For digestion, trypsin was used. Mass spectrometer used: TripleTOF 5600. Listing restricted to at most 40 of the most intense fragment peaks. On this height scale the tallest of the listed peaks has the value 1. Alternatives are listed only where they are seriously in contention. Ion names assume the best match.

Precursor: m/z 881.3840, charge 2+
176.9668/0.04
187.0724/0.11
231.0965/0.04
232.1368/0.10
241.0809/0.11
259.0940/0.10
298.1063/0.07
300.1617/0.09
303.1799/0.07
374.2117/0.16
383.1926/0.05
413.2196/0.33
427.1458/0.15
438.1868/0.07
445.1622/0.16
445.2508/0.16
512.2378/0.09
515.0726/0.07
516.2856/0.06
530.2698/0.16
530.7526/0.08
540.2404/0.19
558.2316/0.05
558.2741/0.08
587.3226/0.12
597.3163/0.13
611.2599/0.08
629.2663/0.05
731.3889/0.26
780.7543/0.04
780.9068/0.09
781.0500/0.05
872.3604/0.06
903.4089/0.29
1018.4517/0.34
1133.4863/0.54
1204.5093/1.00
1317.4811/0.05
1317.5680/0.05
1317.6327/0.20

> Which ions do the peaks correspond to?
232.1368 y(2)
303.1799 y(3)
374.2117 y(4)
445.2508 y(5)
516.2856 y(6)
587.3226 y(7)
731.3889 y(9)
1018.4517 y(12)
1133.4863 y(13)
1204.5093 y(14)
259.0940 b(2)
445.1622 b(4)
558.2316 b(5)
629.2663 b(6)
241.0809 b(2)-H2O
298.1063 b(3)-H2O
427.1458 b(4)-H2O
540.2404 b(5)-H2O
611.2599 b(6)-H2O
231.0965 a(2)
872.3604 p-H2O(2+)
187.0724 internal-EG

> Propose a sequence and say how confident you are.
EEGEIADDGDGSAAAAAGR
Confidence: almost certain

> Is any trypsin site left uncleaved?
Zero.